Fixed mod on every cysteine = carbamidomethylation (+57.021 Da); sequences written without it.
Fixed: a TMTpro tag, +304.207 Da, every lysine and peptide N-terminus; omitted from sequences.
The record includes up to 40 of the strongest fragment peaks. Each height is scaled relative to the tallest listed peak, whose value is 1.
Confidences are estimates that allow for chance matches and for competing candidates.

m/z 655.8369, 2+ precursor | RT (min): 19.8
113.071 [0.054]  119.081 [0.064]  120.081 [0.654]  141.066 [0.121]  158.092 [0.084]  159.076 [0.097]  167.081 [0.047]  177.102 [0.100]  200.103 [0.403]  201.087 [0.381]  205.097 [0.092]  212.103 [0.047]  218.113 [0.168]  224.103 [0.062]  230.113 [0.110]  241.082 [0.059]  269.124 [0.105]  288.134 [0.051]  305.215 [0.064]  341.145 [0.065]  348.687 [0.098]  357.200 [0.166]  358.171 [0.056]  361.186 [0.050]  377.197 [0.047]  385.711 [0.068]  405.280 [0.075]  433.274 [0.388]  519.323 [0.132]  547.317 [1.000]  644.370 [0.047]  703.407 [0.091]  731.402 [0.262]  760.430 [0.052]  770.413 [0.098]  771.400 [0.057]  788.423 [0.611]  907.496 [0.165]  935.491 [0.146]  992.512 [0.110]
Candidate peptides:
  QNPSGFGTQA (99%)
Mods: only the fixed ones | Precursor mass error: +0.4 ppm | Explained intensity: 84% | Bonds covered: 8 of 9 | Organism: Homo sapiens | Measured neutral mass: 1309.659 Da
Fragment assignments: 120.08 immonium F, 141.07 internal GT-H2O, 159.08 internal GT, 177.10 internal GF-CO, 200.10 y2-H2O+, 201.09 y2-NH3+, 205.10 internal GF, 212.10 internal NP, 218.11 y2+, 230.11 internal TQ, 305.22 whole tag, 358.17 y4-H2O+, 405.28 a1+, 433.27 b1+, 519.32 a2+, 547.32 b2+, 644.37 b3+, 703.41 a4+, 731.40 b4+, 760.43 a5+, 770.41 b5-H2O+, 771.40 b5-NH3+, 788.42 b5+, 907.50 a6+, 935.49 b6+, 992.51 b7+

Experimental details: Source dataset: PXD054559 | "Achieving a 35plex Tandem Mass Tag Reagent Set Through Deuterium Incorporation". Sample from Homo sapiens. The sample: material: cells. Peptides were generated by digestion with trypsin. Fragmentation was carried out by HCD.